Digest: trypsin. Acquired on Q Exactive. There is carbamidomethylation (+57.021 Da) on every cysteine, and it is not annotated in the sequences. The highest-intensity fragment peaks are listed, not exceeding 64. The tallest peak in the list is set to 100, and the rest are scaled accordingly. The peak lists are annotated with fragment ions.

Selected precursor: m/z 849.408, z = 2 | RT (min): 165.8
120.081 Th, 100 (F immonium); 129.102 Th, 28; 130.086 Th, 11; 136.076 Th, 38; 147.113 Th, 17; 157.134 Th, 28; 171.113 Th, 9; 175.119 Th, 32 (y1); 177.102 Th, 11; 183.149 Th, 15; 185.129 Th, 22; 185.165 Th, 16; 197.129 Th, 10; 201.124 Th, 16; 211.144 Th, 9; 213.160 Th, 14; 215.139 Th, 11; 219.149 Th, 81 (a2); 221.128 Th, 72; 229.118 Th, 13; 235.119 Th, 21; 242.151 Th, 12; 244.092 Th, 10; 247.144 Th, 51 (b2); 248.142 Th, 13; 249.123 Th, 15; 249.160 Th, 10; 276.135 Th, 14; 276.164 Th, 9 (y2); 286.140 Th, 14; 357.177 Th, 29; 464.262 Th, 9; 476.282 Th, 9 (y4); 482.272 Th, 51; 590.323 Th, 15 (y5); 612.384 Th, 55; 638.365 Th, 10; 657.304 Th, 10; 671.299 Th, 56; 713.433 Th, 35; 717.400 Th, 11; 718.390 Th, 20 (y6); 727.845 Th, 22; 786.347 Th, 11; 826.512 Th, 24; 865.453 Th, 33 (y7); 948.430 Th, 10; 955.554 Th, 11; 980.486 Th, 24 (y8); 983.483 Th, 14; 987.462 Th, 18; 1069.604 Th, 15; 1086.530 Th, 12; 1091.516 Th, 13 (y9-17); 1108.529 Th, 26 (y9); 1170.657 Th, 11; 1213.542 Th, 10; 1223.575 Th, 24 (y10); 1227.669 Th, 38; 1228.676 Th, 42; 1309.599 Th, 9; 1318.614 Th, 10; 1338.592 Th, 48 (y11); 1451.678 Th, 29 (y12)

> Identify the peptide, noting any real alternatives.
FVIDDQDFQNSLTR
Reliability: near certain

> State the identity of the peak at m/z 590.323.
m/z 590.323 represents y5, namely the last 5 residues (NSLTR), charge 1+.

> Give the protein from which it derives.
Phosphatidylinositol 5-phosphate 4-kinase type-2 alpha (pip4k2aa, B3DJ34), residues 104 to 117.